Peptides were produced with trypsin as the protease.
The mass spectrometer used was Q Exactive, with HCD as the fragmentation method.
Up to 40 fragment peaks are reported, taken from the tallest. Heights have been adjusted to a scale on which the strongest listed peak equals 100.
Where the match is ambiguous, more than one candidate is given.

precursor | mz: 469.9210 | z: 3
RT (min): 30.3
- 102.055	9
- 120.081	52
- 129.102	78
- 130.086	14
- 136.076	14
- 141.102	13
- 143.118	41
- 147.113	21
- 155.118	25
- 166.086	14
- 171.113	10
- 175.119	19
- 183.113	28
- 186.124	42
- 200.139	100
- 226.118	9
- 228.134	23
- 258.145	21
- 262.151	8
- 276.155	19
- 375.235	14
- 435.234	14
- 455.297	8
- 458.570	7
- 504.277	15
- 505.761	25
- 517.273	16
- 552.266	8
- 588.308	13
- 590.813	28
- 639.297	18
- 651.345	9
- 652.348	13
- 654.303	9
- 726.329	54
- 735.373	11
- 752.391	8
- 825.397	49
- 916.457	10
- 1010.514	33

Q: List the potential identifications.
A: NLGIGKVSSFEEK, high

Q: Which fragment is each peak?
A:
mz,ion
147.113,y1
276.155,y2
552.266,y4
639.297,y5
726.329,y6
825.397,y7
1010.514,y9
505.761,y9^2
590.813,y11^2
228.134,b2
129.102,y1-H2O
130.086,y1-NH3
258.145,y2-H2O
200.139,a2
143.118,int LG-CO
171.113,int LG
186.124,int GK
102.055,imm(E)
120.081,imm(F)
Probably mixed in: VM(ox)DKYTFELSR, 3+, precursor 468.90. Ions: y1 175.119, y2 262.151, y3 375.235, y4 504.277, y5 651.345, y6 752.391